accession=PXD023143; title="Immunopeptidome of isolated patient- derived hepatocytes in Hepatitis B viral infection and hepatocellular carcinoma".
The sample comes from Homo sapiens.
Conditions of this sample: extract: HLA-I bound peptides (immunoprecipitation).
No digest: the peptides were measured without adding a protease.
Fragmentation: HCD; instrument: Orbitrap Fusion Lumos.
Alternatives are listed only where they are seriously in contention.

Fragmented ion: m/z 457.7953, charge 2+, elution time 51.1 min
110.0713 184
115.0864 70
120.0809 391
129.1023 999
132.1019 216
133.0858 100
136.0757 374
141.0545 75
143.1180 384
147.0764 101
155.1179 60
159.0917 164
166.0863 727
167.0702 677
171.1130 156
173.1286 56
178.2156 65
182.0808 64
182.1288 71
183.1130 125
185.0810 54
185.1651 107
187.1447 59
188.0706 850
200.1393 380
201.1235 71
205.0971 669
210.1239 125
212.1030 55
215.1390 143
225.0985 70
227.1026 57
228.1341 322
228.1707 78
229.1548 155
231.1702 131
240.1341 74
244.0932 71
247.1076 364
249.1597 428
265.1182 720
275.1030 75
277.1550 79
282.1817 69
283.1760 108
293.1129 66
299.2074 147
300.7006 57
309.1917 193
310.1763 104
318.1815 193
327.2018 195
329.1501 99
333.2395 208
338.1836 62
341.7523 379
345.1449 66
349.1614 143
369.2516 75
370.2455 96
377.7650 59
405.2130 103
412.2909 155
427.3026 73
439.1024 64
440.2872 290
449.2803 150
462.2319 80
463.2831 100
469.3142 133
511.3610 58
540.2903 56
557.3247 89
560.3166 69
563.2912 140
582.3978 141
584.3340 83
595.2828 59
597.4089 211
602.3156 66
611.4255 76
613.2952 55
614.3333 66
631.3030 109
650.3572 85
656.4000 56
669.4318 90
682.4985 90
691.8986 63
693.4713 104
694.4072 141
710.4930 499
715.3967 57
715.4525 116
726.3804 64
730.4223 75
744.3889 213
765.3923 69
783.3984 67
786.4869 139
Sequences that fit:
- KAVKAVLW [99%]
PTMs: none; Molecular formula: C45H75N11O9; Calculated mass: 913.5749 Da; Error: +1.2 ppm; Matched intensity: 19%; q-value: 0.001; Observed mass: 913.576 Da; Stretches of unproven order: A5-V6
Assigned peaks: 205.0971 y1 | 710.4930 b7 | 200.1393 b2 | 597.4089 b6 | 318.1815 y2 | 159.0917 imm W | 449.2803 prec-NH3^2 | 299.2074 b3 | 786.4869 y7 | 183.1130 b2-NH3 | 715.4525 y6 | 693.4713 b7-NH3 | 682.4985 a7 | 427.3026 b4 | 182.1288 b2-H2O | 282.1817 b3-NH3